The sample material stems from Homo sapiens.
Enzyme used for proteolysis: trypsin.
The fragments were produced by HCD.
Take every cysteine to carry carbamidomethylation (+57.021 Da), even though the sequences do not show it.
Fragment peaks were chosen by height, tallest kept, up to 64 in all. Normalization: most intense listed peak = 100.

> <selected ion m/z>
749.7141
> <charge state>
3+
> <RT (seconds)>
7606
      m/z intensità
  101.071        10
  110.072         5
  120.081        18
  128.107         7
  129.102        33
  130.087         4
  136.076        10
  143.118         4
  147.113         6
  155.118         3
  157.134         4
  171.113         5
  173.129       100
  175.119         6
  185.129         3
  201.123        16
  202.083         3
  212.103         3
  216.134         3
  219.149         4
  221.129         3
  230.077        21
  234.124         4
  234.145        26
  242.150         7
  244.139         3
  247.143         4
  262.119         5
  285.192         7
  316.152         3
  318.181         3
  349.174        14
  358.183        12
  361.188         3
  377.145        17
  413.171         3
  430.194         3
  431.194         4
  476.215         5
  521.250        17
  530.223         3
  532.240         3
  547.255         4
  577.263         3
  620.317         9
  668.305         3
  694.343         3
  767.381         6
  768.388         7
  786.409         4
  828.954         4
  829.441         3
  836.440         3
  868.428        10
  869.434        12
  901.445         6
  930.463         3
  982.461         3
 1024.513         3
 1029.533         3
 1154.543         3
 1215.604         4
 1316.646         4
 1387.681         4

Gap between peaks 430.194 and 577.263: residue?
The gap equals 147.069 and corresponds to phenylalanine (F), which has a residue mass of 147.068.

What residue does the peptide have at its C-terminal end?
The residue is lysine (K).

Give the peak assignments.
- 120.081: imm(F)
- 129.102: y1-H2O+
- 130.087: y1-NH3+
- 136.076: imm(Y)
- 143.118: int(VA-CO)
- 147.113: y1+
- 157.134: int(AL-CO)
- 171.113: int(VA)
- 173.129: a2+
- 185.129: int(AL)
- 201.123: b2+
- 202.083: int(DN-CO)
- 216.134: y2-H2O+
- 219.149: int(FV-CO)
- 230.077: int(DN)
- 234.124: int(NF-CO)
- 234.145: y2+
- 247.143: int(FV)
- 262.119: int(NF)
- 316.152: b3+
- 318.181: int(FVA)
- 349.174: y3+
- 361.188: int(NFV)
- 377.145: int(DNF)
- 413.171: b4-NH3+
- 430.194: b4+
- 476.215: int(VDNF)
- 577.263: b5+
- 694.343: y13++
- 767.381: b15-NH3++
- 786.409: y15++
- 901.445: y8+
- 1029.533: y9+
- 1215.604: y11+
- 1316.646: y12+
- 1387.681: y13+

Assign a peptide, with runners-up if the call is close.
* TVDNFVALATGEKGFGYKN(deam)SK, 99%

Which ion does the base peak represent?
It is a2+ at m/z 173.129: the first 2 residues (TV), charge 1+, minus CO.

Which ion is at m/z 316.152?
The peak at m/z 316.152 comes from b3+, that is, the first 3 residues (TVD), charge 1+.

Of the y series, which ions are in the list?
y1, y2, y3, y8, y9, y11, y12, y13 and y15.

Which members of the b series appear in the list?
b2, b3, b4 and b5.